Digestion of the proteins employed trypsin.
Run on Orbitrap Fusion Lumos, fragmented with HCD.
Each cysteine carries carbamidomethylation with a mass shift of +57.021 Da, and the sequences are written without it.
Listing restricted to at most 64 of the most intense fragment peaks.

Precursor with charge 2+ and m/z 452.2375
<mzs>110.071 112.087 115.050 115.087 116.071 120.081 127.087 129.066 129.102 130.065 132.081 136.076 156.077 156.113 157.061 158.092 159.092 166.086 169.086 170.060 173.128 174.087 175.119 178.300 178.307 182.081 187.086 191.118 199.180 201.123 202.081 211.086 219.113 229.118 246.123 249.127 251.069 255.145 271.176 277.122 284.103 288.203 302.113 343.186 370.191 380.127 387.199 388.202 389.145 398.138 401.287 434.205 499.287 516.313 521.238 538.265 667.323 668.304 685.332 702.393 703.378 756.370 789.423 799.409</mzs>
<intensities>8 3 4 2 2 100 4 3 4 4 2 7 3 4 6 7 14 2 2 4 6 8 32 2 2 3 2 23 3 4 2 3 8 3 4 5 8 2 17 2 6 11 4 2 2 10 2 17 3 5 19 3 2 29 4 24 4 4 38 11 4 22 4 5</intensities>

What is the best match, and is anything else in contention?
NSWDIIR
ID confidence: 99%

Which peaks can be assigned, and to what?
112.087 (R-NH3 immonium) | 158.092 (y1-NH3) | 159.092 (W immonium) | 174.087 (a2) | 175.119 (y1) | 202.081 (b2) | 271.176 (y2-NH3) | 288.203 (y2) | 343.186 (y5-NH3(2+)) | 389.145 (int. SWD) | 401.287 (y3) | 499.287 (y4-NH3) | 516.313 (y4) | 702.393 (y5) | 789.423 (y6)

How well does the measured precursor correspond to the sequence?
Theoretical m/z = 452.2378, thus error = -0.6 ppm.

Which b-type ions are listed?
b2.